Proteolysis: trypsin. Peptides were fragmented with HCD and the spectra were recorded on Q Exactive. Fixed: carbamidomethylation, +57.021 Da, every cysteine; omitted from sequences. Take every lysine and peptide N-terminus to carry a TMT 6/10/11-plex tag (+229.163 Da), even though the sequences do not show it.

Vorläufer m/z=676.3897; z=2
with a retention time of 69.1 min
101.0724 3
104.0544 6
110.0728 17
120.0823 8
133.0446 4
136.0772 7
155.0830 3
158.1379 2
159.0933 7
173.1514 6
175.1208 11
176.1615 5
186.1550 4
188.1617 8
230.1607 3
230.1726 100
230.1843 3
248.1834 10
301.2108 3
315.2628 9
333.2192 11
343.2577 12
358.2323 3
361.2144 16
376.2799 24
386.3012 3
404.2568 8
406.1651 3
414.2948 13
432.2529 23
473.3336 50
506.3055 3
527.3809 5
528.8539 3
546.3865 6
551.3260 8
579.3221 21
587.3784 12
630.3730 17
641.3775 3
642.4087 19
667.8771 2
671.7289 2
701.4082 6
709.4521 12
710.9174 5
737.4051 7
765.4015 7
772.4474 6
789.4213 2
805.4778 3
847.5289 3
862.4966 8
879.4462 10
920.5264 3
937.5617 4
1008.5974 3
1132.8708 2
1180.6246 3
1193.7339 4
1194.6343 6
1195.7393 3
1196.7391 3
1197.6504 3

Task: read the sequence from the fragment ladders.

The precursor at m/z 676.3897, charge 2+, has a neutral mass of 1350.765 Da.

Reading from the C-terminal end, the y series starts at water plus a proton (19.018):
y1 376.2799: +357.2621 = K(+229.16)
y2 473.3336: +97.0537 = P
y3 587.3784: +114.0448 = N
y5 920.5264: +333.1480 = a mass that would fit F + W
Beyond the last y ion, up to the whole peptide (MH+): 431.25 = a mass that would fit A + M, or T + T, after taking off the terminal +229.16

The b series goes from the N-terminus, and its starting value is a proton (1.007):
b1 361.2144: +360.2071 = M with the terminal +229.16
b2 432.2529: +71.0385 = A
b3 579.3221: +147.0692 = F
b4 765.4015: +186.0794 = W
b5 879.4462: +114.0447 = N
From: last b ion; to: whole peptide (MH+ - H2O); difference: 454.32 = a mass that would fit K(+229.16) + P

The peptide MAFWNPK is the match, with a theoretical mass of 1350.752 Da.

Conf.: confident
Identified fragments: immonium M (104.0544), immonium F (120.0823), immonium W (159.0933), intact tag (230.1726), a1 (333.2192), b1 (361.2144), y1 (376.2799), a2 (404.2568), b2 (432.2529), y2 (473.3336), a3 (551.3260), b3 (579.3221), y3 (587.3784), parent-NH3^2+ (667.8771), a4 (737.4051), b4 (765.4015), b5 (879.4462), y5 (920.5264)